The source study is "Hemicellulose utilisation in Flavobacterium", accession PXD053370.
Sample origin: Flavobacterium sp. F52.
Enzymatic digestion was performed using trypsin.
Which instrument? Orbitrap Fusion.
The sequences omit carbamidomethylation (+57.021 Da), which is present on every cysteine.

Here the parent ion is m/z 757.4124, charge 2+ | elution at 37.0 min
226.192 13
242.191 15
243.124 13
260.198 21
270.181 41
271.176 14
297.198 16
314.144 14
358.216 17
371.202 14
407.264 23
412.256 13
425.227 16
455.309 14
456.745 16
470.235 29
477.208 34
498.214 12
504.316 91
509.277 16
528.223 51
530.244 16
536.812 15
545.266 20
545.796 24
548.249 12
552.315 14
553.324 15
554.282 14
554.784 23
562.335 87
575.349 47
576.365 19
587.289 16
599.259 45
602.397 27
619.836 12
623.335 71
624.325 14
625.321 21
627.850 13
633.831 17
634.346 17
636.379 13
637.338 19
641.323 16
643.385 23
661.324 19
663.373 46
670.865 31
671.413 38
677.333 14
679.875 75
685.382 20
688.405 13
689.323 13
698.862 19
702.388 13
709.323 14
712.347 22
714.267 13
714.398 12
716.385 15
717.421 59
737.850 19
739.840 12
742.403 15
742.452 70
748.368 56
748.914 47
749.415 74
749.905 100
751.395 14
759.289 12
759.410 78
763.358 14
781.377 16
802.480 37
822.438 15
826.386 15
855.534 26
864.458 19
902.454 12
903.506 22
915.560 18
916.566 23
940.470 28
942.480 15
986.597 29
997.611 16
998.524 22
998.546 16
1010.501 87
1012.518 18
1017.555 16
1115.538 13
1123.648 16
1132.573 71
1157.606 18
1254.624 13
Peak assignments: 260.198 is y2, 407.264 is y3, 504.316 is y4, 575.349 is y5, 802.480 is y7, 915.560 is y8, 986.597 is y9, 1123.648 is y10, 562.335 is y10(2+), 627.850 is y11(2+), 663.373 is y12(2+), 528.223 is b5, 599.259 is b6, 712.347 is b7, 826.386 is b8, 470.235 is b9(2+), 1010.501 is b10, 554.282 is b11(2+), 1254.624 is b12, 671.413 is y6-NH3, 412.256 is int. ALNI
Proposed peptides:
1. TSAMHALNIAPFIK - 50%
2. TSAMHAINIAPFIK - 50%
Leucine and isoleucine cannot be told apart here.